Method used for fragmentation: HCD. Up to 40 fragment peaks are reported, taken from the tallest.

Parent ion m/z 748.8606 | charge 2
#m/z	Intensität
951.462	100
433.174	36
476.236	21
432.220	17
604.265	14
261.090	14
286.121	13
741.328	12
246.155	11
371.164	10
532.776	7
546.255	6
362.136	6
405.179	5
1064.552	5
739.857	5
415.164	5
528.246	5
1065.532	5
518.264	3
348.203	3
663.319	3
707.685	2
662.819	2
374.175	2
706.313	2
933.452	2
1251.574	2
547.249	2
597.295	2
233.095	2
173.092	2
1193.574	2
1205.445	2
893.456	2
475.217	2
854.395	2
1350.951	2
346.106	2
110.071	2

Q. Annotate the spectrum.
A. 246.155 [y2+ +AR], 432.220 [y4+ +GE], 547.249 [y5+ +N[+0.9840]], 604.265 [y6+ +G], 741.328 [y7+ +H], 371.164 [y7++], 854.395 [y8+ +I], 951.462 [y9+ +P], 476.236 [y9++], 1064.552 [y10+ +I], 532.776 [y10++], 1193.574 [y11+ +E], 597.295 [y11++], 662.819 [y12++ +M], 173.092 [b2+ +AT], 433.174 [b4+ +ME], 546.255 [b5+ +I], 893.456 [b8+ +PIH], 1251.574 [b12+], 933.452 [y9-H2O+], 286.121 [b3-H2O+], 415.164 [b4-H2O+], 528.246 [b5-H2O+], 405.179 [a4+], 518.264 [a5+], 739.857 [p-H2O++], 233.095 [int. TM], 261.090 [int. ME], 348.203 [int. PIH], 362.136 [int. TME], 374.175 [int. MEI], 475.217 [int. TMEI], 110.071 [Imm-H], 663.319 [y12++ iso1]

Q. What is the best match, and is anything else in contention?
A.
1) ATMEIPIHGN[+0.9840]GEAR (0.99)